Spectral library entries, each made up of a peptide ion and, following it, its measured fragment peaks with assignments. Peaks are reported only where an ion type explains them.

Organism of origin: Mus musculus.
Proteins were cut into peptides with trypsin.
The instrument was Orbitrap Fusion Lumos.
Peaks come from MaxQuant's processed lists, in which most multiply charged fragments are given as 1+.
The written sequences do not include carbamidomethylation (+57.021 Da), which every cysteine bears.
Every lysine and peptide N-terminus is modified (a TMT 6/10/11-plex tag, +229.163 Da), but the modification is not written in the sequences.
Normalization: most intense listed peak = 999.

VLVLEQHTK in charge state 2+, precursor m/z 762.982
<pre>
110.072; 81 <imm H>
230.171; 740 <whole tag>
301.245; 147 <a1>
329.240; 377 <b1>
376.277; 199 <y1>
442.324; 379 <b2>
477.325; 183 <y2>
513.396; 43 <a3>
541.393; 236 <b3>
614.384; 201 <y3>
654.478; 182 <b4>
742.443; 117 <y4>
753.978; 71 <precursor-H2O²⁺>
783.521; 247 <b5>
853.476; 34 <y5-H2O>
871.488; 116 <y5>
883.584; 27 <a6>
911.579; 168 <b6>
984.572; 192 <y6>
1048.638; 88 <b7>
1083.640; 102 <y7>
1149.689; 36 <b8>
1196.724; 180 <y8>
1524.956; 999 <precursor>
</pre>
Assignment confidence: near certain, 99%